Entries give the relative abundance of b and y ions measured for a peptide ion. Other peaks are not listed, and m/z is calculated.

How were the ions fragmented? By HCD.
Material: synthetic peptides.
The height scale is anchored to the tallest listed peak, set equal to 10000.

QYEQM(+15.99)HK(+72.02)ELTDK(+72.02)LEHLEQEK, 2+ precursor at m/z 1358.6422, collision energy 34
147.113/1840 = y1
292.129/4397 = b2
421.172/9194 = b3
549.230/1958 = b4
783.400/10000 = y6
912.442/5283 = y7

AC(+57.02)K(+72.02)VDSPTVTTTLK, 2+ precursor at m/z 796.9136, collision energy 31
147.113/1913 = y1
260.197/325 = y2
361.245/911 = y3
462.292/1874 = y4
563.340/2976 = y5
581.322/197 = y11^2+
646.286/45 = b5
662.408/732 = y6
681.380/485 = y12^2+
723.861/139 = b13^2+
733.319/37 = b6
763.456/132 = y7
860.509/3987 = y8
947.541/2300 = y9
1062.568/10000 = y10
1131.535/130 = b10
1161.636/6299 = y11
1361.752/1917 = y12

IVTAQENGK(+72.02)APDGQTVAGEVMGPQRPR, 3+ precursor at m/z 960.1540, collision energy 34
175.119/2040 = y1
213.160/2612 = b2
272.172/516 = y2
314.207/2413 = b3
563.793/731 = y10^2+
599.311/587 = y11^2+
791.910/10000 = y15^2+
897.949/9932 = y17^2+
933.468/8940 = y18^2+
1033.526/1127 = y19^2+
1062.037/4680 = y20^2+
1119.058/4795 = y21^2+
1183.579/3884 = y22^2+
1247.609/2196 = y23^2+
1283.127/1476 = y24^2+
1333.651/2440 = y25^2+

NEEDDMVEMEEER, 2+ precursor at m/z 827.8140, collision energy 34
175.119/9263 = y1
244.093/4832 = b2
304.162/2406 = y2
433.204/3125 = y3
461.203/1969 = y7^2+
693.287/5259 = y5
822.330/10000 = y6
921.398/7314 = y7
1052.439/4888 = y8
1167.466/4924 = y9
1282.493/5747 = y10
1411.535/3997 = y11

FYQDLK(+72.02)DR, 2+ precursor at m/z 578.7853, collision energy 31
175.119/3245 = y1
290.146/2064 = y2
302.177/257 = y4^2+
311.139/1736 = b2
359.690/77 = y5^2+
423.719/451 = y6^2+
439.198/449 = b3
490.262/2961 = y3
505.251/254 = y7^2+
554.225/288 = b4
603.346/3940 = y4
667.309/18 = b5
718.373/7827 = y5
846.432/10000 = y6
1009.495/2023 = y7

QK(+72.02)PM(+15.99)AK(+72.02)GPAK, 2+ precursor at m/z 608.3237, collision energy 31
147.113/1895 = y1
218.150/266 = y2
315.203/745 = y3
329.182/4604 = b2
372.224/1926 = y4
395.710/108 = y7^2+
444.236/5581 = y8^2+
451.226/91 = b7^2+
572.340/709 = y5
573.270/839 = b4
643.377/1404 = y6
644.307/178 = b5
790.413/624 = y7
844.423/37 = b6
887.466/10000 = y8
901.445/106 = b7
1069.535/27 = b9
1087.582/131 = y9

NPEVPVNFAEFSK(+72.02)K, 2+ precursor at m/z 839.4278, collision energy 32
147.113/1478 = y1
212.103/10000 = b2
341.146/8306 = b3
347.229/657 = y2
434.261/719 = y3
440.214/2698 = b4
521.764/114 = y8^2+
537.267/167 = b5
581.329/586 = y4
619.824/972 = y10^2+
669.359/273 = y11^2+
710.372/545 = y5
733.880/51 = y12^2+
781.409/450 = y6
782.406/357 = y13^2+
928.477/454 = y7
1042.520/1207 = y8
1097.526/299 = b10
1141.589/609 = y9
1238.642/9175 = y10
1244.595/59 = b11
1337.710/514 = y11
1466.753/94 = y12

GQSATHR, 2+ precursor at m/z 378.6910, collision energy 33
175.119/2866 = y1
186.087/5488 = b2
273.119/10000 = b3
344.156/6074 = b4

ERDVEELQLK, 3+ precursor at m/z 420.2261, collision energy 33
147.113/3252 = y1
260.197/3225 = y2
286.151/1180 = b2
388.255/1292 = y3
401.178/10000 = b3
500.241/5342 = b8^2+
500.246/5342 = b4
501.340/2737 = y4
629.289/2302 = b5
630.382/2197 = y5
758.332/1381 = b6

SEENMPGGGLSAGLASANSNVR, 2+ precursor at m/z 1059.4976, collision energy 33
175.119/1799 = y1
217.082/1931 = b2
274.187/277 = y2
346.124/1034 = b3
388.230/303 = y3
460.167/1927 = b4
475.262/490 = y4
589.305/1039 = y5
591.208/1671 = b5
660.342/1107 = y6
747.374/3018 = y7
764.397/2487 = y17^2+
818.411/2917 = y8
931.496/845 = y9
988.517/3928 = y10
1059.554/5249 = y11
1146.586/4275 = y12
1259.670/950 = y13
1316.692/935 = y14
1373.713/1176 = y15
1430.735/1724 = y16
1527.787/10000 = y17
1658.828/457 = y18

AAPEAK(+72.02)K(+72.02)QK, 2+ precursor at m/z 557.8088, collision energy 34
143.081/485 = b2
147.113/464 = y1
240.134/195 = b3
275.171/301 = y2
369.177/48 = b4
373.724/79 = y5^2+
438.245/27 = y6^2+
440.214/38 = b5
475.287/967 = y3
486.772/10000 = y7^2+
522.290/153 = y8^2+
675.404/857 = y4
746.441/3389 = y5
875.483/2350 = y6
972.536/1871 = y7

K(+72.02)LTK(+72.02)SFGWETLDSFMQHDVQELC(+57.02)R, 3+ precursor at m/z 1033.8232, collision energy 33
175.119/10000 = y1
314.207/9019 = b2
415.255/7920 = b3
1125.999/3201 = y18^2+

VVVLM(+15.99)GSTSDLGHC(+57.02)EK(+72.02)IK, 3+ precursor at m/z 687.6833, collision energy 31
147.113/2549 = y1
199.144/10000 = b2
260.197/2078 = y2
298.213/2751 = b3
411.297/551 = b4
460.313/670 = y3
472.237/385 = y7^2+
558.332/127 = b5
589.356/414 = y4
615.353/32 = b6
629.808/136 = y10^2+
702.385/13 = b7
736.847/44 = b14^2+
752.359/814 = y13^2+
825.877/39 = y14^2+
890.465/135 = b9
901.427/97 = b16^2+
943.467/909 = y7
1503.711/62 = y13